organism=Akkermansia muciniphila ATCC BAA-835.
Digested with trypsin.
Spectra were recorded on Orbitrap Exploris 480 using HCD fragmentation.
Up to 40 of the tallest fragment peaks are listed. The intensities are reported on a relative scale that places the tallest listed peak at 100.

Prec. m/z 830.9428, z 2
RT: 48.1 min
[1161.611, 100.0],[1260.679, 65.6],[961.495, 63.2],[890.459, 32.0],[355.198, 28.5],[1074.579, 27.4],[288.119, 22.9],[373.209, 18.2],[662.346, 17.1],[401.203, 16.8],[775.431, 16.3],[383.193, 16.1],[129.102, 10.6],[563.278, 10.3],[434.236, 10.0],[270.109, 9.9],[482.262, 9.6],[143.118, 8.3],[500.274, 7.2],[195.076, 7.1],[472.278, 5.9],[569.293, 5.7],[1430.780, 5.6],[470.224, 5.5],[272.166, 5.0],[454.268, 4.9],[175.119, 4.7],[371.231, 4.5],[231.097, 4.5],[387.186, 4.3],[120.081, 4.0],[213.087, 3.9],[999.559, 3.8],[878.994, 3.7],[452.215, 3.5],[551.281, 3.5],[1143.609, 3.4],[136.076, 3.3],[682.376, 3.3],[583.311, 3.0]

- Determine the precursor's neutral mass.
  Take the m/z, subtract 1.00728, multiply what remains by 2, and you get 1659.871 Da.

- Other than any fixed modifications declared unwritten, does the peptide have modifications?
  Negative.

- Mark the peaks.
  175.12 y1; 213.09 b2-H2O; 231.10 b2; 270.11 b3-H2O; 288.12 b3; 371.23 int(TGIV); 373.21 a4; 383.19 b4-H2O; 387.19 int(SLAD); 401.20 b4; 434.24 y4; 472.28 a5; 482.26 b5-H2O; 500.27 b5; 563.28 y5; 569.29 b6-H2O; 662.35 y6; 682.38 b7-H2O; 775.43 y7; 890.46 y8; 961.50 y9; 1074.58 y10; 1143.61 y11-H2O; 1161.61 y11; 1260.68 y12; 1430.78 y14

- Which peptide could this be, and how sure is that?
  ETGIVSLADIVESATR (99%)

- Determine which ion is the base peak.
  m/z 1161.611: y11, the last 11 residues (SLADIVESATR), charge 1+.

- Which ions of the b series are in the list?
  b2, b3, b4 and b5.

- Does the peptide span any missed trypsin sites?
  There are none.

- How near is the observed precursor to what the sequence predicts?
  The computed m/z is 830.9412; the error is therefore +1.9 ppm.